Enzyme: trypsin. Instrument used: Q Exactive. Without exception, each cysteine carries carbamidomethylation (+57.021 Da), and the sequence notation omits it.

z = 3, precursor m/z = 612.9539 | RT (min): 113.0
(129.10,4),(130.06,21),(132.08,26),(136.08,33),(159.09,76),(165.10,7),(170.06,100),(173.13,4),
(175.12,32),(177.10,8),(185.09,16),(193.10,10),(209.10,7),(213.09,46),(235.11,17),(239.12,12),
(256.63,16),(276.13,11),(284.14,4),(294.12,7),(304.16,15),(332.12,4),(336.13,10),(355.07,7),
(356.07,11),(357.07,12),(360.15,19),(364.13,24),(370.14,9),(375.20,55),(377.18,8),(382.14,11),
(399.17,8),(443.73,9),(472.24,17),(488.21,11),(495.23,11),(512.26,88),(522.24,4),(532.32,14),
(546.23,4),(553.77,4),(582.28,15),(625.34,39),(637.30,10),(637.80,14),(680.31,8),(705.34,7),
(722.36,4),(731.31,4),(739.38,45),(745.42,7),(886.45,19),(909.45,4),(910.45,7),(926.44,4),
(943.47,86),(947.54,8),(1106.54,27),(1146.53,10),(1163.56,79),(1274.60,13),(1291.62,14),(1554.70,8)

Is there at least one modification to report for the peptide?
No modifications to list.

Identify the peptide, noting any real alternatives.
WPDFQGYGFNLHAER (prob. 0.99)

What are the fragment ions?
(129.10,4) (n/a),(130.06,21) (n/a),(132.08,26) (n/a),(136.08,33) (imm Y),(159.09,76) (imm W),(165.10,7) (n/a),(170.06,100) (n/a),(173.13,4) (n/a),
(175.12,32) (y1),(177.10,8) (n/a),(185.09,16) (int. PD-CO),(193.10,10) (n/a),(209.10,7) (int. HA),(213.09,46) (int. PD),(235.11,17) (n/a),(239.12,12) (n/a),
(256.63,16) (y4++),(276.13,11) (int. FQ),(284.14,4) (b2),(294.12,7) (n/a),(304.16,15) (y2),(332.12,4) (n/a),(336.13,10) (n/a),(355.07,7) (n/a),
(356.07,11) (n/a),(357.07,12) (n/a),(360.15,19) (int. PDF),(364.13,24) (n/a),(370.14,9) (n/a),(375.20,55) (y3),(377.18,8) (n/a),(382.14,11) (n/a),
(399.17,8) (b3),(443.73,9) (y7++),(472.24,17) (y8++),(488.21,11) (int. PDFQ),(495.23,11) (y4-NH3),(512.26,88) (y4),(522.24,4) (n/a),(532.32,14) (n/a),
(546.23,4) (b4),(553.77,4) (y9++),(582.28,15) (y10++),(625.34,39) (y5),(637.30,10) (y11-H2O++),(637.80,14) (y11-NH3++),(680.31,8) (n/a),(705.34,7) (n/a),
(722.36,4) (y6-NH3),(731.31,4) (b6),(739.38,45) (y6),(745.42,7) (n/a),(886.45,19) (y7),(909.45,4) (n/a),(910.45,7) (n/a),(926.44,4) (y8-NH3),
(943.47,86) (y8),(947.54,8) (n/a),(1106.54,27) (y9),(1146.53,10) (y10-NH3),(1163.56,79) (y10),(1274.60,13) (n/a),(1291.62,14) (y11),(1554.70,8) (n/a)

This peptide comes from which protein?
SLC9A3R1 (MEDL_3036, A0A8S3PUB7), residues 203 to 217 (not unique: other genes encoding it, 1).

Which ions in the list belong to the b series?
b2, b3, b4 and b6.

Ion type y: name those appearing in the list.
y1, y2, y3, y4, y5, y6, y7, y8, y9, y10 and y11.